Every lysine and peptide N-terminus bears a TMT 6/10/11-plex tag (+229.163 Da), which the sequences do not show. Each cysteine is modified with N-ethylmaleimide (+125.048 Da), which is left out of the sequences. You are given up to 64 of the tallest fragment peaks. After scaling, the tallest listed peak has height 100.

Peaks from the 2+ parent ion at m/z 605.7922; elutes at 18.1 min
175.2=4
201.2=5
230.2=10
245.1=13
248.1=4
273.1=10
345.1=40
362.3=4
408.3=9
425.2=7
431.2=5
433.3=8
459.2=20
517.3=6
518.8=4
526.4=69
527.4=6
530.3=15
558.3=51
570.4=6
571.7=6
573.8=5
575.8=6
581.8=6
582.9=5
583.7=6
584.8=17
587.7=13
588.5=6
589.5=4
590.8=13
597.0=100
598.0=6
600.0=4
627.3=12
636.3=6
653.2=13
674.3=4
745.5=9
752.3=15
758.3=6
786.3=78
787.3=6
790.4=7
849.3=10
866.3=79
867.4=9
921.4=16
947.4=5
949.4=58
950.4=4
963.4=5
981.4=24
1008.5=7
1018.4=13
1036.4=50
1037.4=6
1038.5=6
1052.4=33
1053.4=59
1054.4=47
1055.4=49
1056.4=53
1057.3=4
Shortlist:
  DNVCYSR (99%)
Modifications: only the fixed ones; Chemical formula: C48[13C]4H80N13[15N]O17S; Theoretical neutral mass: 1209.5651 Da; Explained intensity: 53%; Cleavages seen: 6 of 6; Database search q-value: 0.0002; From protein: Large ribosomal subunit protein mL66 (Mrps18a, Q99N85); Species: Mus musculus; Precursor neutral mass: 1209.570 Da; Order taken from the database: none
Fragment matches:
175.2=4 y1+
201.2=5 n/a
230.2=10 n/a
245.1=13 y2-NH3+
248.1=4 n/a
273.1=10 n/a
345.1=40 b1+
362.3=4 n/a
408.3=9 n/a
425.2=7 y3+
431.2=5 a2+
433.3=8 n/a
459.2=20 b2+
517.3=6 n/a
518.8=4 n/a
526.4=69 n/a
527.4=6 n/a
530.3=15 a3+
558.3=51 b3+
570.4=6 n/a
571.7=6 n/a
573.8=5 n/a
575.8=6 n/a
581.8=6 n/a
582.9=5 n/a
583.7=6 n/a
584.8=17 n/a
587.7=13 n/a
588.5=6 n/a
589.5=4 n/a
590.8=13 n/a
597.0=100 prec-H2O++
598.0=6 n/a
600.0=4 n/a
627.3=12 n/a
636.3=6 y4-NH3+
653.2=13 y4+
674.3=4 n/a
745.5=9 n/a
752.3=15 y5+
758.3=6 a4+
786.3=78 b4+
787.3=6 b4+ M+1
790.4=7 n/a
849.3=10 y6-NH3+
866.3=79 y6+
867.4=9 y6+ M+1
921.4=16 a5+
947.4=5 n/a
949.4=58 b5+
950.4=4 b5+ M+1
963.4=5 n/a
981.4=24 n/a
1008.5=7 a6+
1018.4=13 b6-H2O+
1036.4=50 b6+
1037.4=6 b6+ M+1
1038.5=6 n/a
1052.4=33 n/a
1053.4=59 n/a
1054.4=47 n/a
1055.4=49 n/a
1056.4=53 n/a
1057.3=4 n/a

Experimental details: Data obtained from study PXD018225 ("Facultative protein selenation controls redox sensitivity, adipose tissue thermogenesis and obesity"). Species: Mus musculus. The protease used was trypsin. The instrument in this experiment was LTQ Orbitrap Velos; ions were fragmented by CID. Fragment m/z values are accurate only to about 0.5.